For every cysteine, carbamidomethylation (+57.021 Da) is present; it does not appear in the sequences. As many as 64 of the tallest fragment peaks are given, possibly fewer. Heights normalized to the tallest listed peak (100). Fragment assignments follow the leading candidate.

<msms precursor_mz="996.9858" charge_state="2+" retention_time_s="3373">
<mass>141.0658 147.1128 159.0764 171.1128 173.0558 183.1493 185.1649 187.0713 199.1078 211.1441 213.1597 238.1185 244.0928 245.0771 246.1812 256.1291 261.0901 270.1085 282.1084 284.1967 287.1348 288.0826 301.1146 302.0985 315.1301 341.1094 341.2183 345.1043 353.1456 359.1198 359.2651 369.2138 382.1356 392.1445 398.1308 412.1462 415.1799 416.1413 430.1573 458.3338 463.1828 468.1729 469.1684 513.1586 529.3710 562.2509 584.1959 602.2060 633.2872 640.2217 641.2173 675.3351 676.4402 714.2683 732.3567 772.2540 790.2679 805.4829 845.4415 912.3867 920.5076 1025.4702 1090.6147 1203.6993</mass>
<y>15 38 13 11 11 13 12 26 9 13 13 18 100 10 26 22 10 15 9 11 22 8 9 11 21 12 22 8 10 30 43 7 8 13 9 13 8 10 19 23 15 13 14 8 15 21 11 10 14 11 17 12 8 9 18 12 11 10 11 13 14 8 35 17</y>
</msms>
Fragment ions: y1 +K 147.11, y2 +V 246.18, y3 +L 359.27, y4 +V 458.33, y5 +A 529.37, y6 +F 676.44, y7 +E 805.48, y8 +D 920.51, y10 +GL 1090.61, y11 +L 1203.70, b3 +AGD 244.09, b4 +A 315.13, b5 +D 430.16, b7 +GD 602.21, b9 +GM 790.27, b5-18 412.15, b6-18 469.17, b7-18 584.20, b8-18 641.22, b9-18 772.25, a4 287.13, int. DA-28 159.08, int. LG 171.11, int. GD 173.06, int. VL-28 185.16, int. DA 187.07, int. VL 213.16, int. DE 245.08, int. LGL 284.20, int. DGD 288.08, int. DAD 302.10, int. DGDG 345.10, int. GDAD 359.12, int. DEF 392.14, int. GLDE 415.18, int. DEFA 463.18
Plausible peptides:
#1 AGDADGDGMLGLDEFAVLVK, probability 50%
#2 AGDADGDGMIGIDEFAVLVK, probability 50%
The I/L forms fit the peaks equally well.

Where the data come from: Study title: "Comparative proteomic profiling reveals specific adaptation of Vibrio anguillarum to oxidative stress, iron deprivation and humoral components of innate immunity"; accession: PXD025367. Cultures in LB with 2% salt (LBs20) at 25°C harvested at several OD600 values or grown in M9va with salmon serum; pellet and secretome separated, bead homogenization, TCA precipitation, trypsin digestion, nanoLC-MS/MS on Ultimate 3000 with Q Exactive. The sample: organism: Vibrio anguillarum. Digestion of the proteins employed trypsin. Which instrument and fragmentation? Q Exactive and HCD.